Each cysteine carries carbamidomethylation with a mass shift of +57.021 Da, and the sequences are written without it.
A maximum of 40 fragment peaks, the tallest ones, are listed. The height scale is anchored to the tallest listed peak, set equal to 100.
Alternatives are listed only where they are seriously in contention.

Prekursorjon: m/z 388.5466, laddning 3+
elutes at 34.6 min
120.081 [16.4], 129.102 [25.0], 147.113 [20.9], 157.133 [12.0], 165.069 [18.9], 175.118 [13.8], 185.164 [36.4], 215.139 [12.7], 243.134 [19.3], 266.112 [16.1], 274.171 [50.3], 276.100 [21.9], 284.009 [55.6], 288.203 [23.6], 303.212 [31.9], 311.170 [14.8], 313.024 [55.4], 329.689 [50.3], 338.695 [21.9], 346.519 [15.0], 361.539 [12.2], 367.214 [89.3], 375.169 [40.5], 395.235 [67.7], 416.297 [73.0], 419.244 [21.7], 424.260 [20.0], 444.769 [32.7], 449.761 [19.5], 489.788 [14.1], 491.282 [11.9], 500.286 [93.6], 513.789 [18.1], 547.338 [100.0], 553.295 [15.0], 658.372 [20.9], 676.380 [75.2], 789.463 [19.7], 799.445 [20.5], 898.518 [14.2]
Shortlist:
- M[Oxidation]QVLEMIRK (very strong, 99%)
PTMs: oxidation on M1
Elemental formula: C49H90N14O14S2
Theoretical neutral mass: 1162.6202 Da
Mass error: -1.9 ppm
Cleavages seen: 7 of 8
Organism: Homo sapiens
Precursor neutral mass: 1162.618 Da
Peak identities: 147.113 y(1)+ +K, 303.212 y(2)+ +R, 416.297 y(3)+ +I, 547.338 y(4)+ +M, 274.171 y(4)++, 676.380 y(5)+ +E, 338.695 y(5)++, 789.463 y(6)+ +L, 395.235 y(6)++, 444.769 y(7)++ +V, 276.100 b(2)+ +M[Oxidation]Q, 375.169 b(3)+ +V, 129.102 y(1)-H2O+, 658.372 y(5)-H2O+, 329.689 y(5)-H2O++, 500.286 y(8)-NH3++, 311.170 b(3)-CH4SO+, 553.295 b(5)-CH4SO+, 367.214 parent-CH4SO+++, 215.139 internal LE-CO, 243.134 internal LE

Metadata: Taxon: Homo sapiens. The proteins had been digested by trypsin. Ion dissociation was performed by HCD.